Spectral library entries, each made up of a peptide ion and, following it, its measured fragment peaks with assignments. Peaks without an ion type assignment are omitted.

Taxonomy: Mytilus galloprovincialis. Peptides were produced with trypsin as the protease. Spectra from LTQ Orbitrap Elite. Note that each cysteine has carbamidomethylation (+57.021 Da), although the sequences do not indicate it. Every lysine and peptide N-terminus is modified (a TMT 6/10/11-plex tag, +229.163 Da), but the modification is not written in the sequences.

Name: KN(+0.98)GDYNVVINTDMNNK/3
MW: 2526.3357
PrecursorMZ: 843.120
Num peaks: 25
136.076 2 immonium Y
216.098 2 int(NT)
228.134 2 int(IN)
230.170 41 tag ion
294.217 2 b1^2+
376.275 12 y1
473.291 2 y2-NH3
490.318 8 y2
587.336 2 y3-NH3
587.428 6 b1
604.361 10 y3
702.455 45 b2
735.402 12 y4
850.429 8 y5
874.502 33 b4
951.475 7 y6
1048.492 4 y7-NH3
1065.518 9 y7
1123.613 30 a6
1151.610 100 b6
1178.602 6 y8
1222.681 27 a7
1250.673 31 b7
1277.663 2 y9
1349.733 11 b8
Match confidence: 98%